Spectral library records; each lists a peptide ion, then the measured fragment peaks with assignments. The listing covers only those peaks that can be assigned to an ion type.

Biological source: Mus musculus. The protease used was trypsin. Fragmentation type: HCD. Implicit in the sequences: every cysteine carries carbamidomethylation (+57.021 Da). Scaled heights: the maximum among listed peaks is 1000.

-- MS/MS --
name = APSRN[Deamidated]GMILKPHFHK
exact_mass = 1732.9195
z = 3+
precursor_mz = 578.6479
# Ion m/z	Relative	ion
110.072	377	imm. H
120.081	179	imm. F
129.102	1000	y1-H2O
130.086	287	y1-NH3
147.113	243	y1
169.097	37	b2
235.119	353	internal-PH
257.139	38	internal-HF-CO
266.161	117	y2-H2O
284.172	130	y2
285.134	173	internal-HF
333.179	45	y5++
382.187	79	internal-PHF
412.231	35	b4
431.240	110	y3
527.256	105	b5
568.298	35	y4
665.348	197	y5
687.324	36	a7
715.320	123	b7
800.411	146	a8
828.404	133	b8
913.489	119	a9
941.485	78	b9
Match probability: 98%